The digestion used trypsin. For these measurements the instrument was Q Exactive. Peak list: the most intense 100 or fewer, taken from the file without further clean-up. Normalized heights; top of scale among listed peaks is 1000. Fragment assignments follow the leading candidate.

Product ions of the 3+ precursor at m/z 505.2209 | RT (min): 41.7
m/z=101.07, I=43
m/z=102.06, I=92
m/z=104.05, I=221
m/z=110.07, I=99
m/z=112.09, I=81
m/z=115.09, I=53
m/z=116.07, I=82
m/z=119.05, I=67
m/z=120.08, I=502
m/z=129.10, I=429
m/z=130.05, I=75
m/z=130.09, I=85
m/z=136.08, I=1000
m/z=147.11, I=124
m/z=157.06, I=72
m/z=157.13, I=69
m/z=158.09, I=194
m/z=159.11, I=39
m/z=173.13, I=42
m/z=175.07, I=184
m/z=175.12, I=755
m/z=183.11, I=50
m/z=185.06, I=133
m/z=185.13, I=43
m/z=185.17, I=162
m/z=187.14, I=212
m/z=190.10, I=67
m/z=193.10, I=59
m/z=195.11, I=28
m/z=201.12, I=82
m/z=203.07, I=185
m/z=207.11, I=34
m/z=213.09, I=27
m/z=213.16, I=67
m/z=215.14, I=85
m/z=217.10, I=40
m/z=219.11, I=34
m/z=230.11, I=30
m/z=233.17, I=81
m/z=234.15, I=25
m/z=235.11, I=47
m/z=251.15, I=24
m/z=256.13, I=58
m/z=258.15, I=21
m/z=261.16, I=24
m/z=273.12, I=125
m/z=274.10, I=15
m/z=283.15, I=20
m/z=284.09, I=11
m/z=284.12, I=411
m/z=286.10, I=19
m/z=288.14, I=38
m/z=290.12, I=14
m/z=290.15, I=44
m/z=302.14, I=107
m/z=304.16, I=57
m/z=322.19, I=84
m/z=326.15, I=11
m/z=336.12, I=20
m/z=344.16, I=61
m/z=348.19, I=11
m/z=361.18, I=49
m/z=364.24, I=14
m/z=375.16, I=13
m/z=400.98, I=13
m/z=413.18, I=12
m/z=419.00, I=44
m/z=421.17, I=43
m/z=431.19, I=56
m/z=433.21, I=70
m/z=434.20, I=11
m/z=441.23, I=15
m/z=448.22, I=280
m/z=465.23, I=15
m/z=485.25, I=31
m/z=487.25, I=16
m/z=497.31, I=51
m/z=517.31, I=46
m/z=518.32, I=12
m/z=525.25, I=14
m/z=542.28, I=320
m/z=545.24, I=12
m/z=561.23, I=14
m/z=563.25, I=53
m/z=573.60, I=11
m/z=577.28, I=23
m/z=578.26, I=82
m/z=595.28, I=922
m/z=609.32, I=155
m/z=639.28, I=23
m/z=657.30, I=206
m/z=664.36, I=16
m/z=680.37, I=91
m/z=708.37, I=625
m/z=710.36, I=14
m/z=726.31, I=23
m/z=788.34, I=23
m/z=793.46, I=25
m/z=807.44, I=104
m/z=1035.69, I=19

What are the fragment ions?
175.12 is y1 +R, 322.19 is y2 +F, 485.25 is y3 +Y, 542.28 is y4 +G, 657.30 is y5 +D, 788.34 is y6 +M, 434.20 is b4, 563.25 is b5 +E, 726.31 is b6 +Y, 158.09 is y1-NH3, 525.25 is y4-NH3, 639.28 is y5-H2O, 545.24 is b5-H2O, 273.12 is b5-H2O²⁺, 336.12 is internal-DGY, 102.06 is Imm-E, 104.05 is Imm-M, 112.09 is Imm-R-NH3, 120.08 is Imm-F, 136.08 is Imm-Y

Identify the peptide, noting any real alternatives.
KMSSEYMDGYFR
Probability: 99%
Other contenders: nothing close
Further peaks fit a co-eluting peptide: DSVIFSADR, 2+, precursor 505.25. Ions: 203.07 is b2, 290.15 is y2, 302.14 is b3, 361.18 is y3, 448.22 is y4, 595.28 is y5, 708.37 is y6, 807.44 is y7